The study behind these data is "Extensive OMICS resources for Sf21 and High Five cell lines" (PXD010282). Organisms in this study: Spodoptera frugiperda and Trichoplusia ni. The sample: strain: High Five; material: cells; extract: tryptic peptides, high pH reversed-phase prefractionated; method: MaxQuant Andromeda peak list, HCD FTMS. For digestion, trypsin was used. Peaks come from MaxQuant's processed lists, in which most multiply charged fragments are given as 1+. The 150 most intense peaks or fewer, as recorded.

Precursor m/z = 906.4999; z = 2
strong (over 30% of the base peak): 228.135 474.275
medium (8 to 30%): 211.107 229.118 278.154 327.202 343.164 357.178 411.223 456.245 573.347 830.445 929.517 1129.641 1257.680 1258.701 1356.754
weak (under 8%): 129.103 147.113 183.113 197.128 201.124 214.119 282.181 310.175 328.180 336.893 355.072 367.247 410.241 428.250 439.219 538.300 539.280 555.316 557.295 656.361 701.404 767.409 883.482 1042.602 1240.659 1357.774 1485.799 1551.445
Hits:
- LNVEVQSLVEQVPVMK (prob. 99%)
Elemental formula: C80H138N20O25S | Calculated mass: 1810.9863 Da | Error: -0.6 ppm | Matched intensity: 87% | Backbone bonds with an ion: 13 of 15 | Source protein: Structural maintenance of chromosomes protein (LOC113499145, A0A7E5W3U5) | Location: 813-828 | Organism: Trichoplusia ni | Observed mass: 1810.985 Da | Order taken from the database: L1-N2, P13-V14
Identified fragments: 474.275 is y4, 228.135 is b2, 456.245 is b4, 327.202 is b3, 1129.641 is y10, 929.517 is y8, 830.445 is y7, 1257.680 is y11, 278.154 is y2, 229.118 is internal VE, 1356.754 is y12, 573.347 is y5, 357.178 is internal EVQ, 343.164 is internal NVE, 211.107 is b2-17, 201.124 is internal SL, 1240.659 is y11-17, 428.250 is a4, 214.119 is internal NV, 197.128 is internal VP, 1485.799 is y13, 1042.602 is y9, 701.404 is y6, 555.316 is b5, 439.219 is b4-17, 147.113 is y1, 883.482 is b8, 183.113 is internal SL-18, 310.175 is b3-17, 129.103 is y1-18